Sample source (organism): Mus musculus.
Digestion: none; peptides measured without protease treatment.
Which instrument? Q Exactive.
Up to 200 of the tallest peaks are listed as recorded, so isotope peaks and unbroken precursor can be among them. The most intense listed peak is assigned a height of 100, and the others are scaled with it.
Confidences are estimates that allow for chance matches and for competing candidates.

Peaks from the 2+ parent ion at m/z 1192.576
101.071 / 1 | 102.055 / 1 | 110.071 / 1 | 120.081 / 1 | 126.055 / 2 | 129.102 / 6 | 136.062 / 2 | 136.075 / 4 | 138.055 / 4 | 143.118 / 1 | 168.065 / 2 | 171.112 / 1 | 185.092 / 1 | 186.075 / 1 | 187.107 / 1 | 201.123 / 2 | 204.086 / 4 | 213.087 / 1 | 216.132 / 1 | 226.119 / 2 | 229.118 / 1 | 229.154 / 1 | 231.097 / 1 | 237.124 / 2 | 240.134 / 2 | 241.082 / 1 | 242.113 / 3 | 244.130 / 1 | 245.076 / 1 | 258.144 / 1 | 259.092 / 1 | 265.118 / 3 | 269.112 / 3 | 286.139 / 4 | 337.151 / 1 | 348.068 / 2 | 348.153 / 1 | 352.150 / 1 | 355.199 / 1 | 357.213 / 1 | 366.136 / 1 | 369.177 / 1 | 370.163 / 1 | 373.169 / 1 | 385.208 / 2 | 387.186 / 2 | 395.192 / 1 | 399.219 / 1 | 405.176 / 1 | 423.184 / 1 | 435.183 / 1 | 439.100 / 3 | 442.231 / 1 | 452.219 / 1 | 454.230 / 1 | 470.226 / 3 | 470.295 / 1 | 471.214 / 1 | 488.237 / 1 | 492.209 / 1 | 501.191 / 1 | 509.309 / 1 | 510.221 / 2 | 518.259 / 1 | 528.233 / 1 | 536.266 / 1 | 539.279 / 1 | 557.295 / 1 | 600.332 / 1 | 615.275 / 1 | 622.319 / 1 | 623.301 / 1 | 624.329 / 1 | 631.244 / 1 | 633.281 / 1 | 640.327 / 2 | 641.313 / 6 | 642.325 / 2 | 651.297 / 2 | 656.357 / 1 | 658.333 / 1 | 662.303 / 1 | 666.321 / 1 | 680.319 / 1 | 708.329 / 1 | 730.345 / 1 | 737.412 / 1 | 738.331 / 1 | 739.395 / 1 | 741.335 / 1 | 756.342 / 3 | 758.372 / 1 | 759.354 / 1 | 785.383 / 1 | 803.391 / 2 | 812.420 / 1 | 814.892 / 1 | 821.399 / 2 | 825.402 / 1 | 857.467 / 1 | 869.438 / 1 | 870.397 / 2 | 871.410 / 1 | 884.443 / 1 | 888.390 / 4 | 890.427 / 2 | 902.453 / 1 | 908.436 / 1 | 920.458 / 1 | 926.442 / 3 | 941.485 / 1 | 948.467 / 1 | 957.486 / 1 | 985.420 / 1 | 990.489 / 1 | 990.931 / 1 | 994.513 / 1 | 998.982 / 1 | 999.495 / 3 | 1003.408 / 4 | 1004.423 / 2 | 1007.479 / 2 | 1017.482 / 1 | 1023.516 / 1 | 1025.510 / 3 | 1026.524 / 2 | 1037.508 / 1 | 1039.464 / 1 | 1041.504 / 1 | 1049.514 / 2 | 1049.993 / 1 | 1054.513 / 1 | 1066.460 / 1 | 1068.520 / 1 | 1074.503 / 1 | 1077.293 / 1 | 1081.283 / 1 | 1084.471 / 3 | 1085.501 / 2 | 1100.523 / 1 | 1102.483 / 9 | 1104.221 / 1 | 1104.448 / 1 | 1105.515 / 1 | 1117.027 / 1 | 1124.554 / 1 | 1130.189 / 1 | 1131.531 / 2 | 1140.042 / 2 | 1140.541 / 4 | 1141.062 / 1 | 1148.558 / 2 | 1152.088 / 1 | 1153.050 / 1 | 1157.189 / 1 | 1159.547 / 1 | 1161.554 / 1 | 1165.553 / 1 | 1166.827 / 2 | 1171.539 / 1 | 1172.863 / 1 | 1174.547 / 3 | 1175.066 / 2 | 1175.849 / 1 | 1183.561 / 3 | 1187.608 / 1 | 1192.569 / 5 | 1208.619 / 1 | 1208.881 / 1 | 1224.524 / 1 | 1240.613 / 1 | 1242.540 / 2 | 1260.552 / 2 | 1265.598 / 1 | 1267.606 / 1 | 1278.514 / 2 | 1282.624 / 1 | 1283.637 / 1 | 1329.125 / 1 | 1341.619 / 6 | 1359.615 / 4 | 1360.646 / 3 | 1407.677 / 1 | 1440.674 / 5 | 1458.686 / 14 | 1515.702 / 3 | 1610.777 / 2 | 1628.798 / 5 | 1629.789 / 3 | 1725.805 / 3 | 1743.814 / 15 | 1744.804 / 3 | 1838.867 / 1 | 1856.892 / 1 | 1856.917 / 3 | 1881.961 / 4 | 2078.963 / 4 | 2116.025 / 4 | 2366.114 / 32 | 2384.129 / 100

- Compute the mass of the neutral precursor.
  In daltons, 2383.137, from (m/z − 1.00728) × 2.

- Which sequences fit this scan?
  EEEDKKEDVGTVVGIDLGTTYS
Conf.: 0.99

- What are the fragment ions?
  a_1	102.055
immonium Y	136.075
a_2	231.097
internal VGT-H2O	240.134
b_2-H2O	241.082
internal VGT	258.144
b_2	259.092
y_2	269.112
internal GID	286.139
y_3-H2O	352.150
internal VGTV	357.213
y_3	370.163
internal EDK	373.169
internal VGID	385.208
internal DLGT	387.186
internal GIDL	399.219
internal GTTY	423.184
y_4	471.214
y_5-H2O	510.221
y_5	528.233
y_6-H2O	623.301
b_5	631.244
y_6	641.313
b_12++	680.319
y_7-H2O	738.331
b_6-H2O	741.335
y_7	756.342
b_14++	758.372
b_6	759.354
b_15++	814.892
y_8	869.438
b_7-H2O	870.397
b_7	888.390
y_9-H2O	908.436
b_17-NH3++	920.458
y_9	926.442
y_18++	941.485
b_18-H2O++	948.467
b_8-H2O	985.420
y_19-NH3++	990.489
b_19-H2O++	998.982
b_19-NH3++	999.495
b_8	1003.408
y_10	1025.510
b_20-H2O++	1049.514
b_20-NH3++	1049.993
y_20-H2O++	1054.513
b_9-H2O	1084.471
b_9	1102.483
b_21-NH3++	1131.531
b_21++	1140.042
b_21++ 13C	1140.541
precursor-H2O++	1183.561
precursor++	1192.569
b_11-H2O	1242.540
b_11	1260.552
y_13	1282.624
y_13 13C	1283.637
b_12-H2O	1341.619
b_12	1359.615
b_13-H2O	1440.674
b_13	1458.686
b_14	1515.702
b_15-H2O	1610.777
b_15	1628.798
b_15 13C	1629.789
b_16-H2O	1725.805
b_16	1743.814
b_16 13C	1744.804
b_17-H2O	1838.867
b_17	1856.917
y_18	1881.961
b_20	2116.025
precursor	2384.129

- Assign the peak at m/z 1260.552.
  m/z 1260.552 is labelled b_11, which refers to the first 11 residues (EEEDKKEDVGT), charge 1+.

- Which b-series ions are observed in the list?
  b2, b5, b6, b7, b8, b9, b11, b12, b13, b14, b15, b16, b17, b20 and b21.